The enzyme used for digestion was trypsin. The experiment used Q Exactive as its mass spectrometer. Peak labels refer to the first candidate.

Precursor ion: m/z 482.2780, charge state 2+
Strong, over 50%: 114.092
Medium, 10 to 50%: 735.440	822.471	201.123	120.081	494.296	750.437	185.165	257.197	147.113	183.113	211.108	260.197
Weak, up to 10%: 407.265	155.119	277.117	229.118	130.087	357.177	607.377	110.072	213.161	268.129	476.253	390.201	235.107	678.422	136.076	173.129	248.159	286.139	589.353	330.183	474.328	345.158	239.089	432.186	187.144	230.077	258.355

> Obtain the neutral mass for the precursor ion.
Neutral mass: 962.541 Da; formula: (m/z − 1.00728) × 2.

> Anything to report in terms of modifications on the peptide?
Yes; acetylation on the N-terminus.

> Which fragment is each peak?
a1	114.092
immonium F	120.081
y1-NH3	130.087
y1	147.113
a2	201.123
b2-H2O	211.108
b2	229.118
int(SF)	235.107
y2	260.197
b3-H2O	268.129
b3	286.139
b4	357.177
y3	407.265
y4	494.296
y5	607.377
y6	678.422
y7	735.440
y8	822.471

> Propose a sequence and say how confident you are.
[Acetyl]-VSGAISFLK, 85%

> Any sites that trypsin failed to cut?
Zero.